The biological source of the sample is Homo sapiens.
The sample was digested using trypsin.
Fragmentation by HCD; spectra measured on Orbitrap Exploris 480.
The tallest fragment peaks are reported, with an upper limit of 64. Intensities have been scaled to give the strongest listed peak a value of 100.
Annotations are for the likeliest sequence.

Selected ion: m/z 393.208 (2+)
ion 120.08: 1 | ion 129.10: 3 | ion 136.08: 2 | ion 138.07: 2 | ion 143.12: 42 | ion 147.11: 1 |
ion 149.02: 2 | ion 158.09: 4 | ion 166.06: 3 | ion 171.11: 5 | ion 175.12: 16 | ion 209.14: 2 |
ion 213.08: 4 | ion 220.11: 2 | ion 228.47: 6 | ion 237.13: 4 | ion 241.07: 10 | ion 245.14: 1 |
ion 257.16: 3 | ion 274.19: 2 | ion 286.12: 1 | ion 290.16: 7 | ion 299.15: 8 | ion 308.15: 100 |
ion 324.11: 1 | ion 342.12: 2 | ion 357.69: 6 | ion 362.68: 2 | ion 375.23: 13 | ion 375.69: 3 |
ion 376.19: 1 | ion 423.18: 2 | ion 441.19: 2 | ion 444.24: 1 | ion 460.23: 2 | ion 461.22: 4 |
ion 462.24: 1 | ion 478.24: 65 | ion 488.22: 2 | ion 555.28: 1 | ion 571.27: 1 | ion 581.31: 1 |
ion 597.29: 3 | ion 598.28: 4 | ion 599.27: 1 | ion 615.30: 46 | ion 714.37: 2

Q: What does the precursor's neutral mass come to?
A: It is 784.401 Da, since (m/z − 1.00728) × 2 gives that value.

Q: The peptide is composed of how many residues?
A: Peptide length = 7 residues.

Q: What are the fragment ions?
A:
ion	m/z
a2+	143.12
y1-NH3+	158.09
b2+	171.11
y1+	175.12
internal VH-CO	209.14
internal HC-CO	213.08
internal VH	237.13
internal HC	241.07
y2-NH3+	257.16
y2+	274.19
b3-H2O+	290.16
y5-H2O++	299.15
y5++	308.15
internal HCT-H2O	324.11
internal HCT	342.12
y6++	357.69
y3+	375.23
internal VHCT	441.19
y4-H2O+	460.23
y4-NH3+	461.22
y4+	478.24
y5-H2O+	597.29
y5-NH3+	598.28
y5+	615.30
y6+	714.37

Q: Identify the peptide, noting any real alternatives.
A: AVHCTVR, almost certain, 99%

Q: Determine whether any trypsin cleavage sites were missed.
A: No, none.